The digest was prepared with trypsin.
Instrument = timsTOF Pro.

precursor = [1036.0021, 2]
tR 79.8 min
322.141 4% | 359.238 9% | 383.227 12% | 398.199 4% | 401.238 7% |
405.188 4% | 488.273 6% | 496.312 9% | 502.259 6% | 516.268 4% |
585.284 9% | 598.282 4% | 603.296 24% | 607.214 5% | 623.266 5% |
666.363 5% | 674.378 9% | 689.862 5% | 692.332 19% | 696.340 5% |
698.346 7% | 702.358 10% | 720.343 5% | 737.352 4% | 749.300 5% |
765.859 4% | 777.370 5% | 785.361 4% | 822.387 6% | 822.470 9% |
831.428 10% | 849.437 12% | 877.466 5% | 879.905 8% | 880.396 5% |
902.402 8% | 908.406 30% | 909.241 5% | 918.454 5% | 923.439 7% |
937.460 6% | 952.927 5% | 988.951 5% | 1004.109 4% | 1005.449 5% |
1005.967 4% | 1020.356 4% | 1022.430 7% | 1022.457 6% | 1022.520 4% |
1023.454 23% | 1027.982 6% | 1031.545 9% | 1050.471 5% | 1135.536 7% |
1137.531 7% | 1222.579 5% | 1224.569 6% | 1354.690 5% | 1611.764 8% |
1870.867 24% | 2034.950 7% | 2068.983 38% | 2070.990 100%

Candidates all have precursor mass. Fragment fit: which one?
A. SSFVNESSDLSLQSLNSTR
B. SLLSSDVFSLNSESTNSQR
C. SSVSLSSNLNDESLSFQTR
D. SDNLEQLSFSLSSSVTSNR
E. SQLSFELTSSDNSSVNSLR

The answer is B, SLLSSDVFSLNSESTNSQR.

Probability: 0.99
Ion assignments:
692.33 → y(6)
908.41 → y(8)
1022.46 → y(9)
1135.54 → y(10)
1222.58 → y(11)
1870.87 → y(17)
401.24 → b(4)
488.27 → b(5)
603.30 → b(6)
702.36 → b(7)
849.44 → b(8)
383.23 → b(4)-H2O
585.28 → b(6)-H2O
831.43 → b(8)-H2O
918.45 → b(9)-H2O
1031.55 → b(10)-H2O
2070.99 → precursor